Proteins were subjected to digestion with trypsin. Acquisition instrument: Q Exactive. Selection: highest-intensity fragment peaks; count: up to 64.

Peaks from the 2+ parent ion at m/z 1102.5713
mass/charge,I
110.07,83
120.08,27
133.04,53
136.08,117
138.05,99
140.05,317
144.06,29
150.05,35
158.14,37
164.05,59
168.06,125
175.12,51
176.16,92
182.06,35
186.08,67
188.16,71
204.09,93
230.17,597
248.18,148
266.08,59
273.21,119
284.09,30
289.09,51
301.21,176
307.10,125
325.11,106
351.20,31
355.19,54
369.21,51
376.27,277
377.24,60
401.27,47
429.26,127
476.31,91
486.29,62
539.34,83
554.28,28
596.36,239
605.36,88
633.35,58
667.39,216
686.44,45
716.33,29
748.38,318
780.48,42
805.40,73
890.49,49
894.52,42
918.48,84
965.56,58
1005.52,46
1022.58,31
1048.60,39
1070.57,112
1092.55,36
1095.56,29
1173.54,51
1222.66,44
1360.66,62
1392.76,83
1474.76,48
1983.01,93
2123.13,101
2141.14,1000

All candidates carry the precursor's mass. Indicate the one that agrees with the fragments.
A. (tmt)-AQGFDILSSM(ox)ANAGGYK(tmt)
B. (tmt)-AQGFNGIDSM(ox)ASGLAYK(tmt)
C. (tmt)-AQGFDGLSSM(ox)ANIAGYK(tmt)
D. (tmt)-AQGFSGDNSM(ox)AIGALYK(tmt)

C, i.e. (tmt)-AQGFDGLSSM(ox)ANIAGYK(tmt). Compare the matched b and y ions: 8 for A, 7 for B, 16 for C and 7 for D.

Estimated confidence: 0.99
Labelled peaks: y1 (376.27), y2 (539.34), y3 (596.36), y4 (667.39), y5 (780.48), y6 (894.52), y7 (965.56), b1 (301.21), b2 (429.26), b3 (486.29), b4 (633.35), b5 (748.38), b6 (805.40), b7 (918.48), b8 (1005.52), b9 (1092.55), y8-CH4SO (1048.60), y8-NH3 (1095.56), y10-CH4SO (1222.66), y12-CH4SO (1392.76), b12-CH4SO (1360.66), a1 (273.21), a2 (401.27), a4 (605.36), a7 (890.49), parent-CH4SO^2+ (1070.57), imm F (120.08), imm Y (136.08), tag ion (230.17)